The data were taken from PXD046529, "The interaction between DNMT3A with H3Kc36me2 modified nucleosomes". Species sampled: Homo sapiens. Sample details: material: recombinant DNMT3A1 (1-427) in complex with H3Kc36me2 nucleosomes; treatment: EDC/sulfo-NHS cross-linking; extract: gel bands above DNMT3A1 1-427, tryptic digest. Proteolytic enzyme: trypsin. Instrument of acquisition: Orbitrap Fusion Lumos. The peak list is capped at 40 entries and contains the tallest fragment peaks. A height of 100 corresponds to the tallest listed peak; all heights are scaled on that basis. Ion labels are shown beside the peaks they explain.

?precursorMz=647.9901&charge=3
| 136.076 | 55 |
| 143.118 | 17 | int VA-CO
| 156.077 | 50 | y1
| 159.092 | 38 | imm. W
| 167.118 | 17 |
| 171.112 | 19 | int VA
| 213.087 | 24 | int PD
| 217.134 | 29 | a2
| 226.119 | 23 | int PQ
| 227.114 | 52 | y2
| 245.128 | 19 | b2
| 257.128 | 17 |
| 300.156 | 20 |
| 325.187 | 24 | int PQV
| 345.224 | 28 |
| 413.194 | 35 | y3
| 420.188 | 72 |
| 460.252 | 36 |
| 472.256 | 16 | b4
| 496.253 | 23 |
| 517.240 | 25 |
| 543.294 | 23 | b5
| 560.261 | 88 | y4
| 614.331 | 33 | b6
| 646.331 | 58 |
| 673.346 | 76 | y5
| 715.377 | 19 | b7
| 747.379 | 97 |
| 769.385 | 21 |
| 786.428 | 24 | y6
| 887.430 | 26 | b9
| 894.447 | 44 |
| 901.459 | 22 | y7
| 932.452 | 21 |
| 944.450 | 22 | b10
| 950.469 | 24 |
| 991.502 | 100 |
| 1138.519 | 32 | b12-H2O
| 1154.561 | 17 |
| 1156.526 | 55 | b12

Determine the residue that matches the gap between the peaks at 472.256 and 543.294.
The match is alanine (A): gap 71.038, residue mass 71.037.

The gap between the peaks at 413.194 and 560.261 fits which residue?
The spacing of 147.067 matches phenylalanine (F), whose residue mass is 147.068.

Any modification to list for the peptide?
No modifications to list.

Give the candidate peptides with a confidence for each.
  FPQVAATGDGPDIIFWAH | 99%

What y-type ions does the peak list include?
y1, y2, y3, y4, y5, y6 and y7.

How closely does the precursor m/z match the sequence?
Theoretical m/z 647.9880; mass error +3.3 ppm.

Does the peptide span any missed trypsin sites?
Missed sites: 0.